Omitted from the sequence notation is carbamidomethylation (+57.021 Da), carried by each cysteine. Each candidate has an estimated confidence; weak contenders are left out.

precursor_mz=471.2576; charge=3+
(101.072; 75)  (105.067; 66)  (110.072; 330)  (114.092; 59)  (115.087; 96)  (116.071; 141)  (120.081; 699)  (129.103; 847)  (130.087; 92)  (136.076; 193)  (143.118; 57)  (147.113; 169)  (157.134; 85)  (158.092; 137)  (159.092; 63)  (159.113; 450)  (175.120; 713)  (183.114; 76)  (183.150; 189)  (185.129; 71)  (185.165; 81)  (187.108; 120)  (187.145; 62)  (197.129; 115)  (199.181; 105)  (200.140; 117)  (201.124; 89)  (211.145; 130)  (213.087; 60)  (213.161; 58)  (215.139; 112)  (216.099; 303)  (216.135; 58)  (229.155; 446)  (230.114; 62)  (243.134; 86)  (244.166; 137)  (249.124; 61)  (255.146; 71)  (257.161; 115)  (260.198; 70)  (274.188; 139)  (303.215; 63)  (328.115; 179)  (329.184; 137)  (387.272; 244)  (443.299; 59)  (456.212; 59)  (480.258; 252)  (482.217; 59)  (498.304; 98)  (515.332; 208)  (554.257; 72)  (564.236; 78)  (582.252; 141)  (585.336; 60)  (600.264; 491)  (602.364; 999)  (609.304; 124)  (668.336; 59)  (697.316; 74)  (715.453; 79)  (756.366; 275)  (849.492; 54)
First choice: GSKPDDPLSQIVR (confidence 99%)
Modifications: none
Formula: C60H102N18O21
Theoretical neutral mass: 1410.7467 Da
Share of listed intensity explained: 36%
Protein's organism: Neurospora crassa
Observed mass: 1410.751 Da
Residues whose order the peaks leave open: G1-D6
Peak identities: Imm-Q = 101.072, y1-NH3 = 158.092, y1 = 175.120, b3-H2O = 255.146, y2-NH3 = 257.161, y2 = 274.188, int PDD = 328.115, int LSQ = 329.184, y3 = 387.272, int KPDD = 456.212, y4-NH3 = 498.304, y4 = 515.332, b6-H2O = 582.252, y5-NH3 = 585.336, b6 = 600.264, y5 = 602.364, b7 = 697.316, y6 = 715.453

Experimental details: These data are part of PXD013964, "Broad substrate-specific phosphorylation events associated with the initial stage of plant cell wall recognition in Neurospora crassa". Sample source (organism): Neurospora crassa. Experimental condition: strain: FGSC 2489; genotype: wild type; medium: Vogel's salts, pre-grown on 2% sucrose; treatment: cellobiose; dose: 0.5%; time: 2 minute. Protease for the digest: trypsin. The instrument in this experiment was Q Exactive.